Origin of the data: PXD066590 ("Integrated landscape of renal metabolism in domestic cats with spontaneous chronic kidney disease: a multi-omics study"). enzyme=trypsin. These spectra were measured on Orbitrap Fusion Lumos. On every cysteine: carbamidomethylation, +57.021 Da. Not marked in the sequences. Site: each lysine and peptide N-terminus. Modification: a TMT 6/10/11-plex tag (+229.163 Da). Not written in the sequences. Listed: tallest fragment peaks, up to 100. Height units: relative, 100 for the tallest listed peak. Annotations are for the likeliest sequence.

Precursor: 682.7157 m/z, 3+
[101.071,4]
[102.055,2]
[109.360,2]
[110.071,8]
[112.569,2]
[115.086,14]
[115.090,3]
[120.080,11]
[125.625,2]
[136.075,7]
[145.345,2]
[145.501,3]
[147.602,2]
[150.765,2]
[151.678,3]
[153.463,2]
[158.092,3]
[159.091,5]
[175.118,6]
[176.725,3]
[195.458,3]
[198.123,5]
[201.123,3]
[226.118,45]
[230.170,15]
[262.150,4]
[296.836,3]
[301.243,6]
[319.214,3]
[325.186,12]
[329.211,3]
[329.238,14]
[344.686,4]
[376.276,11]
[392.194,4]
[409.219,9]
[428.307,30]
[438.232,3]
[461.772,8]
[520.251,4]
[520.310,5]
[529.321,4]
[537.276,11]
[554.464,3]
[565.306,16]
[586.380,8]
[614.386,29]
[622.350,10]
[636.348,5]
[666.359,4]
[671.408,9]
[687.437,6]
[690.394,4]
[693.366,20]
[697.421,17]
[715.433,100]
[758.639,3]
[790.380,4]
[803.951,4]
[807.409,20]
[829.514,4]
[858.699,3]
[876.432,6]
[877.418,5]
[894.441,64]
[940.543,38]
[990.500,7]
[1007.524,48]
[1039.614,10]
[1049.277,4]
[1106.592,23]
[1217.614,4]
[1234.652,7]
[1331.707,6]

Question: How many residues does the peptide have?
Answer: Residue count: 16.

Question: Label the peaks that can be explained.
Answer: 175.118 is y1 | 262.150 is y2 | 409.219 is y3 | 537.276 is y4 | 636.348 is y5 | 693.366 is y6 | 807.409 is y7 | 894.441 is y8 | 1007.524 is y9 | 1106.592 is y10 | 1234.652 is y11 | 1331.707 is y12 | 666.359 is y12^2 | 329.238 is b1 | 428.307 is b2 | 614.386 is b3 | 715.433 is b4 | 940.543 is b6 | 1039.614 is b7 | 158.092 is y1-NH3 | 392.194 is y3-NH3 | 520.251 is y4-NH3 | 790.380 is y7-NH3 | 876.432 is y8-H2O | 877.418 is y8-NH3 | 990.500 is y9-NH3 | 1217.614 is y11-NH3 | 697.421 is b4-H2O | 301.243 is a1 | 687.437 is a4 | 198.123 is internal PQ-CO | 201.123 is internal LS | 226.118 is internal PQ | 325.186 is internal PQV | 101.071 is immonium Q | 120.080 is immonium F | 159.091 is immonium W | 230.170 is tag ion

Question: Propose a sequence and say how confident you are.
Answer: VVWTPQVLSNGVQFSR (very strong)

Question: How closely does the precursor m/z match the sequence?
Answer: Compared with the calculated m/z (682.7160), the error amounts to -0.4 ppm.

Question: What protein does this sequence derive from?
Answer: Aldose 1-epimerase (GALM, A0ABI7YSR3), residues 116 to 131.

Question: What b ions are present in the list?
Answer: b1, b2, b3, b4, b6 and b7.